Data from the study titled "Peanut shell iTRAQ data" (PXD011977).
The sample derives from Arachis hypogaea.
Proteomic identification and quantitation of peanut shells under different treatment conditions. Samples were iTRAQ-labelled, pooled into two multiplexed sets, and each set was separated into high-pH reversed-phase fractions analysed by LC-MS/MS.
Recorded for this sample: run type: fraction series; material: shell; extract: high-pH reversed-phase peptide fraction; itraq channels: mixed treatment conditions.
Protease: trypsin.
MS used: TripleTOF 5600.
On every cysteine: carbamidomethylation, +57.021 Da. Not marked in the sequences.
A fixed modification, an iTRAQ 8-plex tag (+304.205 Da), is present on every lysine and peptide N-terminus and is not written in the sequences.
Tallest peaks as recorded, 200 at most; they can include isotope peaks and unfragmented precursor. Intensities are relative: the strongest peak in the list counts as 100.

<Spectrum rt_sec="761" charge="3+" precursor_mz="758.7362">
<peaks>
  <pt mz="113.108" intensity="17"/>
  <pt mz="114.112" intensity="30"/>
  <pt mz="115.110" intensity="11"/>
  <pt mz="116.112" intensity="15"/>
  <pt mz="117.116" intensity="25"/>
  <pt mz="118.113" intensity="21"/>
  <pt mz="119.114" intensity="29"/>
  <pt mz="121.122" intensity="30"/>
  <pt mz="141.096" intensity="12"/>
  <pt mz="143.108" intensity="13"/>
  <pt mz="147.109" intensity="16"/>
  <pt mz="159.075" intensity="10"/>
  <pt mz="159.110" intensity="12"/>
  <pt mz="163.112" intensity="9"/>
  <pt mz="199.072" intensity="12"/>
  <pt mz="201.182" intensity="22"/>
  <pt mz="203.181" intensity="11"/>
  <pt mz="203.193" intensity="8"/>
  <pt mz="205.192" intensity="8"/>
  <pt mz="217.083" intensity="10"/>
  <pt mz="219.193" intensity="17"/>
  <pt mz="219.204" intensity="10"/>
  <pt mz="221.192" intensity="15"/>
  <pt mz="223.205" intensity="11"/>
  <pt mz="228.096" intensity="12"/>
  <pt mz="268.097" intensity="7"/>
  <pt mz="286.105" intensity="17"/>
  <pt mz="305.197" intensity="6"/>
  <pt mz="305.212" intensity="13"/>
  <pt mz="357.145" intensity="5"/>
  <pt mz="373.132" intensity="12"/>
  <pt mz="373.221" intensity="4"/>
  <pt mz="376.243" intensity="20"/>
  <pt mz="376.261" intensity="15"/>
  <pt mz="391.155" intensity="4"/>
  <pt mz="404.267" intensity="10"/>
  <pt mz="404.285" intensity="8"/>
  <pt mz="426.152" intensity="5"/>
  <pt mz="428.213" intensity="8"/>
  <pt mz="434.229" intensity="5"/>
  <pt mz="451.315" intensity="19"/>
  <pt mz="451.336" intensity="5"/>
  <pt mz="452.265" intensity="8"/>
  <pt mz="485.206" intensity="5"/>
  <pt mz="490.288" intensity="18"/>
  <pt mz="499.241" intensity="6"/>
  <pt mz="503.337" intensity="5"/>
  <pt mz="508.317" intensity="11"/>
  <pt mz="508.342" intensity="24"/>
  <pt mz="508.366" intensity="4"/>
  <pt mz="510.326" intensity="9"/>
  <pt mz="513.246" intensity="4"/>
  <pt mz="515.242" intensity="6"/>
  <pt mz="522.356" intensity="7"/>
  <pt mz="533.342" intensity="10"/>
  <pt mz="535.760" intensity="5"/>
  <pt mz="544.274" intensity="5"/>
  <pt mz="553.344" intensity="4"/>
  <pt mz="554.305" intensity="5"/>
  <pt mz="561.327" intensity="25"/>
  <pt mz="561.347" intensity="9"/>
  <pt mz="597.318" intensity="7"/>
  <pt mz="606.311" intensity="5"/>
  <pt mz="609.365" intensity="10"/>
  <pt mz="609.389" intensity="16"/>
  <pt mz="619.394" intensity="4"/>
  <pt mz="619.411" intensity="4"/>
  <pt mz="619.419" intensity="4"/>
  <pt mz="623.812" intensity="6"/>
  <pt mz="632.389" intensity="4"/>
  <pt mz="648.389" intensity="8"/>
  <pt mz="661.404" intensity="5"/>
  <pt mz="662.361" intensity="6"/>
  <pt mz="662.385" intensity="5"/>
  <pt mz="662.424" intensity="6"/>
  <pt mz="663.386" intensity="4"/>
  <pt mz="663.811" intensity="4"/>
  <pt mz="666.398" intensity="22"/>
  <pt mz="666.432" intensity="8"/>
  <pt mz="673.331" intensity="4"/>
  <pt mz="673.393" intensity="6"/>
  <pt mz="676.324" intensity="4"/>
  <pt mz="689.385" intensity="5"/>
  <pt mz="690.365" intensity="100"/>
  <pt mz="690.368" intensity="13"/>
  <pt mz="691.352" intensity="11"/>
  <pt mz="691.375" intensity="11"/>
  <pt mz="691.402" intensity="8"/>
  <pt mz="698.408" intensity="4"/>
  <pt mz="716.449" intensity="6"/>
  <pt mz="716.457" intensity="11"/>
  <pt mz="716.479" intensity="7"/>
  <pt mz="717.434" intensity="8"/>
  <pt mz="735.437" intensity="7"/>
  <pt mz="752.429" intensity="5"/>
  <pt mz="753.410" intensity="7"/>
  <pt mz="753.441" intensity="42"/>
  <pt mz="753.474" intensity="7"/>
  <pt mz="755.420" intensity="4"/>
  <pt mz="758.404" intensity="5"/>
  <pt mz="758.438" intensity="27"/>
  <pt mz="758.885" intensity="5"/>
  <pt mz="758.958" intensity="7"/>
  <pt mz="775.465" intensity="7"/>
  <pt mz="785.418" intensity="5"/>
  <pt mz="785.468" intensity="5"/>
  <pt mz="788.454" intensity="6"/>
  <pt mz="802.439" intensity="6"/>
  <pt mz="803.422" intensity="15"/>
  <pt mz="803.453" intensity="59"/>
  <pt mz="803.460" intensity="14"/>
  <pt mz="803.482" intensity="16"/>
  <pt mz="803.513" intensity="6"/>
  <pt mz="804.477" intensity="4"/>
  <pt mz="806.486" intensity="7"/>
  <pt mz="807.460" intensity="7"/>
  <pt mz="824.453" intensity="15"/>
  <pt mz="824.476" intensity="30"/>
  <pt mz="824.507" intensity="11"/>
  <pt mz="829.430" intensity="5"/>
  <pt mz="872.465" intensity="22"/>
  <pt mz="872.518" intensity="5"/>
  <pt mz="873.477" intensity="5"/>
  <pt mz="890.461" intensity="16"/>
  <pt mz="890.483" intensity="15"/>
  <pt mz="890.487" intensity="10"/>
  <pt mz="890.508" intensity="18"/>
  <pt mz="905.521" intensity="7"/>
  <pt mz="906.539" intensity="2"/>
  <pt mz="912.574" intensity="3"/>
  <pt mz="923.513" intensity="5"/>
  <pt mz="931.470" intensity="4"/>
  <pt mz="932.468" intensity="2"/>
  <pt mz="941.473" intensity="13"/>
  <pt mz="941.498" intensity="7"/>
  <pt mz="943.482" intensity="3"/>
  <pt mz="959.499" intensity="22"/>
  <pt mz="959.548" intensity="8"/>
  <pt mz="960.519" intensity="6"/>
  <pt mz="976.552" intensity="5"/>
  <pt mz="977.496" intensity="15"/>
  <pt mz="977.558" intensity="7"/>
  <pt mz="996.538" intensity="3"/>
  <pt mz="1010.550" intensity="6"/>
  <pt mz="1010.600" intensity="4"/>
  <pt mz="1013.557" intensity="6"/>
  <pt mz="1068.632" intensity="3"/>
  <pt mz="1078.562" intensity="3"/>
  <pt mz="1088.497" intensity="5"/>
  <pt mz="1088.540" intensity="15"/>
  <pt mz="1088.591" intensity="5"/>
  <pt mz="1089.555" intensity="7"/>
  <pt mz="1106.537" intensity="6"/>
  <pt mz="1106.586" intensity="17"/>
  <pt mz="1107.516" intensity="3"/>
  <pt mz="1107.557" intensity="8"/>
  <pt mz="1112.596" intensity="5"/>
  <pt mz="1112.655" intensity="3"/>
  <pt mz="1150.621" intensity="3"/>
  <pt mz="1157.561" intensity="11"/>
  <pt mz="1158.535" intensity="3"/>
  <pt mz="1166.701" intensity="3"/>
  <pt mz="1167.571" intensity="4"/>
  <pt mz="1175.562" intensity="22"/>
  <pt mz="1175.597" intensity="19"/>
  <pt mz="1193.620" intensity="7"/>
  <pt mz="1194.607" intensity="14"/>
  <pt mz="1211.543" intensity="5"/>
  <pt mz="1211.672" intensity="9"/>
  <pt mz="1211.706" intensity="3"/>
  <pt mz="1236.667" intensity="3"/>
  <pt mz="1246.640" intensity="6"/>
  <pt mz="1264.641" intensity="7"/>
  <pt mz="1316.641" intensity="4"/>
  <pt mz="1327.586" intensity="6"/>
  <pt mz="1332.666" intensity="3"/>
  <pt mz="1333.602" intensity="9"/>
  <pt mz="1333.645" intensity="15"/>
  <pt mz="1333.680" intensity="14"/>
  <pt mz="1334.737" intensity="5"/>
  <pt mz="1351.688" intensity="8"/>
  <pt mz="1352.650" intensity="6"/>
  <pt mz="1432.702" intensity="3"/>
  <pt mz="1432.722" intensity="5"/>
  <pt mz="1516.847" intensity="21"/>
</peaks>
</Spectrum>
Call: ANAEISSESASVASGTGK (99%)
Elemental formula: C80[13C]14H160N26[15N]2O36
Calculated monoisotopic mass: 2273.1960 Da
Error: -4.1 ppm
Matched intensity: 37%
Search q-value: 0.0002
Residues whose order the peaks leave open: S7-E8, S9-A10
Fragment assignments:
* 113.108 = reporter ion
* 114.112 = reporter ion
* 115.110 = reporter ion
* 116.112 = reporter ion
* 117.116 = reporter ion
* 118.113 = reporter ion
* 119.114 = reporter ion
* 121.122 = reporter ion
* 305.197 = y3 2+
* 305.212 = cleaved tag
* 376.243 = b1
* 428.213 = internal NAEI
* 451.315 = y1
* 490.288 = b2
* 508.342 = y2
* 533.342 = a3
* 561.327 = b3
* 609.389 = y3
* 648.389 = y4-H2O
* 666.398 = y4
* 673.331 = b4-NH3
* 690.368 = b4
* 691.375 = b4 iso1
* 735.437 = y5-H2O
* 753.441 = y5
* 803.453 = b5
* 807.460 = y6-NH3
* 824.476 = y6
* 872.465 = b6-H2O
* 890.487 = b6
* 905.521 = y7-H2O
* 941.473 = y17-NH3 2+
* 959.499 = b7-H2O
* 1078.562 = a8
* 1088.540 = b8-H2O
* 1106.537 = b8
* 1150.621 = y10-H2O
* 1175.597 = b9-H2O
* 1246.640 = b10-H2O
* 1264.641 = b10
* 1333.645 = b11-H2O
* 1351.688 = b11
* 1432.722 = b12-H2O